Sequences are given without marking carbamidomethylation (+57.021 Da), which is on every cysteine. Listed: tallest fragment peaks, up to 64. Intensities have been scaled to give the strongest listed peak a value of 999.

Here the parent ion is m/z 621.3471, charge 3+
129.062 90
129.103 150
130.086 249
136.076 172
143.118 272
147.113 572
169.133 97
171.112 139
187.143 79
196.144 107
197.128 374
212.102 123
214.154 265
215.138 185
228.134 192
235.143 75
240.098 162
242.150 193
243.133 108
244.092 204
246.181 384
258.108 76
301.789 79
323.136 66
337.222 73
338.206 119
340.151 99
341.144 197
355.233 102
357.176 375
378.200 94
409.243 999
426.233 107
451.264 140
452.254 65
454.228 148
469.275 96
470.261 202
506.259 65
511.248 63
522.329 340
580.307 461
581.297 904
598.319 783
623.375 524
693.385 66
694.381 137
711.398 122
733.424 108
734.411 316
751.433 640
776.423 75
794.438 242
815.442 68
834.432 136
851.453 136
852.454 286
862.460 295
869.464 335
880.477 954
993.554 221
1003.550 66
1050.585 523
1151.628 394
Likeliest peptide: QILNEITGLEQTIYVK [almost certain]
PTMs: none; Calculated mass: 1861.0197 Da; Precursor mass error: -0.1 ppm; Bonds covered: 14 of 15; Organism: Sordaria macrospora
Ions assigned: 129.103 -> y_1-H2O; 130.086 -> y_1-NH3; 136.076 -> Y immonium; 143.118 -> int. GL-CO; 147.113 -> y_1; 171.112 -> int. GL; 187.143 -> int. IT-CO; 197.128 -> int. IT-H2O; 214.154 -> a_2; 215.138 -> int. IT; 228.134 -> int. LN; 240.098 -> int. EQ-H2O; 242.150 -> b_2; 243.133 -> int. EI; 244.092 -> int. NE; 246.181 -> y_2; 258.108 -> int. EQ; 337.222 -> b_3-H2O; 338.206 -> b_3-NH3; 355.233 -> b_3; 357.176 -> int. LNE; 378.200 -> int. TIY; 409.243 -> y_3; 451.264 -> b_4-H2O; 452.254 -> b_4-NH3; 469.275 -> b_4; 470.261 -> int. ILNE; 506.259 -> int. QTIY; 522.329 -> y_4; 580.307 -> b_5-H2O; 581.297 -> b_5-NH3; 598.319 -> b_5; 623.375 -> y_5; 693.385 -> b_6-H2O; 694.381 -> b_6-NH3; 711.398 -> b_6; 733.424 -> y_6-H2O; 734.411 -> y_6-NH3; 751.433 -> y_6; 794.438 -> b_7-H2O; 851.453 -> b_8-H2O; 862.460 -> y_7-H2O; 869.464 -> b_8; 880.477 -> y_7; 993.554 -> y_8; 1050.585 -> y_9; 1151.628 -> y_10

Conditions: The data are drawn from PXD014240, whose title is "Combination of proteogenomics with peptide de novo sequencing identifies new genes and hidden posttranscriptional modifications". The sample is from Sordaria macrospora. Experimental condition: strain: R19027 (wild type); genotype: wild type; genome: PRJNA391581; material: mycelium; time: 7 days; medium: BMM liquid medium; method: trypsin digestion, pH 8. Protein cleavage by trypsin.